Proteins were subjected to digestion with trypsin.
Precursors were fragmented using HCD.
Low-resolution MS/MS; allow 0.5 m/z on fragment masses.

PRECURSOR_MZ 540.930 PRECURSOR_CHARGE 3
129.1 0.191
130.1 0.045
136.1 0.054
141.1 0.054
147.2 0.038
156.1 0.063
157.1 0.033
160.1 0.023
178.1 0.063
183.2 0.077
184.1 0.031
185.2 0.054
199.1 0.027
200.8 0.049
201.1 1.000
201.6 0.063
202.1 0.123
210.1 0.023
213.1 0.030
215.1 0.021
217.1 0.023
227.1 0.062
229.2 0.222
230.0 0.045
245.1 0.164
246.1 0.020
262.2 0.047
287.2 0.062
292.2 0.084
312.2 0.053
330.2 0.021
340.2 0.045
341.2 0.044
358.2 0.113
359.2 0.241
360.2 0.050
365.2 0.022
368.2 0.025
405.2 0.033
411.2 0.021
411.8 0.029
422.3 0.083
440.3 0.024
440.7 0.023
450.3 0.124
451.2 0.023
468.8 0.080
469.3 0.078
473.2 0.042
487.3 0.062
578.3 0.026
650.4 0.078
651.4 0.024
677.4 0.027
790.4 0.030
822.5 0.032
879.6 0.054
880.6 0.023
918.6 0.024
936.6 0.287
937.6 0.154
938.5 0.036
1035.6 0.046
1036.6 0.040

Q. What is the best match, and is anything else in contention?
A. {"DLEDIVGGGDYKPDK": 0.99}

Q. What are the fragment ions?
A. 201.1 -> a2 | 936.6 -> y9 | 359.2 -> y3 | 229.2 -> b2 | 129.1 -> y1-H2O | 245.1 -> y2-NH3 | 937.6 -> y9+i | 358.2 -> b3 | 422.3 -> y12^3 | 468.8 -> y9^2 | 650.4 -> y5 | 487.3 -> y4 | 136.1 -> imm(Y) | 879.6 -> y8 | 360.2 -> y3+i | 262.2 -> y2 | 1035.6 -> y10 | 473.2 -> b4 | 147.2 -> y1 | 822.5 -> y7 | 411.8 -> y7^2 | 651.4 -> y5+i | 440.3 -> y8^2 | 880.6 -> y8+i | 330.2 -> a3

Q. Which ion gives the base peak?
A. m/z 201.1 is identified as a2, representing the first 2 residues (DL), charge 1+, minus CO.

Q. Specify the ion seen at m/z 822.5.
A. What appears at m/z 822.5 is y7, namely the last 7 residues (GDYKPDK), charge 1+.

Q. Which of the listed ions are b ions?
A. b2, b3 and b4.

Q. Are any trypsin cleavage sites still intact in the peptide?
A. None were missed.